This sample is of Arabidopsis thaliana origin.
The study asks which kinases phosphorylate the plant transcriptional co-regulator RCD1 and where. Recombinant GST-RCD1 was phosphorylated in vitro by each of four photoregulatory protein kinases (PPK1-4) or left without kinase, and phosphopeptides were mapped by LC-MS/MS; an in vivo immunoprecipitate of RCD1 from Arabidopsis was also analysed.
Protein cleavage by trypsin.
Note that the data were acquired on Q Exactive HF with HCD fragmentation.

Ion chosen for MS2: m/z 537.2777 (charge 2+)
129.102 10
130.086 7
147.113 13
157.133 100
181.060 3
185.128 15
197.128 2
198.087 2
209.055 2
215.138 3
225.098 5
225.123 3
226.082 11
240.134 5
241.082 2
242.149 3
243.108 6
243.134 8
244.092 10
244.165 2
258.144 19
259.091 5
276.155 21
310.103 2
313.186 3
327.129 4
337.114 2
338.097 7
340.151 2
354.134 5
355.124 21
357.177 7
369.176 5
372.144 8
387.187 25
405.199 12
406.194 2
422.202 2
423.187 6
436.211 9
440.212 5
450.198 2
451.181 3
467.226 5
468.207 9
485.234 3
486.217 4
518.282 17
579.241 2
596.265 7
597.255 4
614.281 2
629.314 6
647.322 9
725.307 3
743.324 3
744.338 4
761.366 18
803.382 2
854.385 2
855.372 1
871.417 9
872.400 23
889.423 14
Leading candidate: AIQNELEEK
Est. probability: 99%
Calculated mass: 1072.5401 Da | Error: +0.7 ppm | Matched intensity: 74% | Backbone bonds with an ion: 7 of 8 | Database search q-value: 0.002
Fragment ions:
ion	m/z
y1-H2O+	129.102
y1-NH3+	130.086
y1+	147.113
a2+	157.133
b2+	185.128
int. EL-CO	215.138
int. EL-H2O	225.123
int. NE-H2O	226.082
int. EE-H2O	241.082
int. IQ	242.149
int. QN	243.108
int. EL	243.134
int. NE	244.092
y2-H2O+	258.144
int. EE	259.091
y2+	276.155
b3+	313.186
int. NEL	357.177
y3-H2O+	387.187
y3+	405.199
y7-H2O++	436.211
int. IQNE	485.234
int. NELE	486.217
y4+	518.282
y5-H2O+	629.314
y5+	647.322
y6-NH3+	744.338
y6+	761.366
y7-H2O+	871.417
y7-NH3+	872.400
y7+	889.423